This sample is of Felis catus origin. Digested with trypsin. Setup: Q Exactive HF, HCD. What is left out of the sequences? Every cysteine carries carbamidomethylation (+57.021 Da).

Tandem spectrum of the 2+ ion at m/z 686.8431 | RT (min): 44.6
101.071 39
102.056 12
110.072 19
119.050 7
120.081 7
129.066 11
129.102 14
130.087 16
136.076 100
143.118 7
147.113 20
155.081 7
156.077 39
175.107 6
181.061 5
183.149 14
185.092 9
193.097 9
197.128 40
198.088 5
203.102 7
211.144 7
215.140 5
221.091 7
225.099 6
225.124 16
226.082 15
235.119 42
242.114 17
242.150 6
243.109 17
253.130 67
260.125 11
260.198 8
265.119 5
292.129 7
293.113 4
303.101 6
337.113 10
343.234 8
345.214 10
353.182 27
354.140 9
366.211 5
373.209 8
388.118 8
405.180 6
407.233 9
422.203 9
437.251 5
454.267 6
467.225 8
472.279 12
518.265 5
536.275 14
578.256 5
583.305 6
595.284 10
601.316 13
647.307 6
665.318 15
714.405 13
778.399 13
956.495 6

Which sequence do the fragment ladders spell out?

From precursor m/z 686.8431 and charge 2+, the neutral mass comes to 1371.672 Da.

Stepping through the y ions from the C-terminus, beginning from water plus a proton (19.018):
y1 147.113: +128.095 = K
y2 260.198: +113.085 = L/I
y3 407.233: +147.035 = M(+15.99)
y4 536.275: +129.042 = E
y5 665.318: +129.043 = E
y6 778.399: +113.081 = L/I
Difference between MH+ and the last y ion: 594.28 = a gap (residues unknown)

Start at 1.007 (a proton) and follow the b series from the N-terminus:
b(n) 225.124: +224.117 = a gap (residues unknown)
b(n) 353.182: +128.058 = Q
b(n) 467.225: +114.043 = N
b(n) 595.284: +128.059 = Q

These steps get as far as [224.117 Da]QNQLEEM(ox)LK, leaving the gaps open. Read L as L or I.

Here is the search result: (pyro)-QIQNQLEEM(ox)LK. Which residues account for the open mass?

(pyro)-QI weighs 224.116, for the gap of 224.117.
The peptide's calculated mass is 1371.670 Da.

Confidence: 99%
Assignments:
101.071  immonium Q
102.056  immonium E
129.102  y1-H2O
130.087  y1-NH3
147.113  y1
197.128  a2
225.124  b2
260.198  y2
343.234  y3-CH4SO
353.182  b3
407.233  y3
467.225  b4
472.279  y4-CH4SO
518.265  y4-H2O
536.275  y4
578.256  b5-NH3
595.284  b5
601.316  y5-CH4SO
647.307  y5-H2O
665.318  y5
714.405  y6-CH4SO
778.399  y6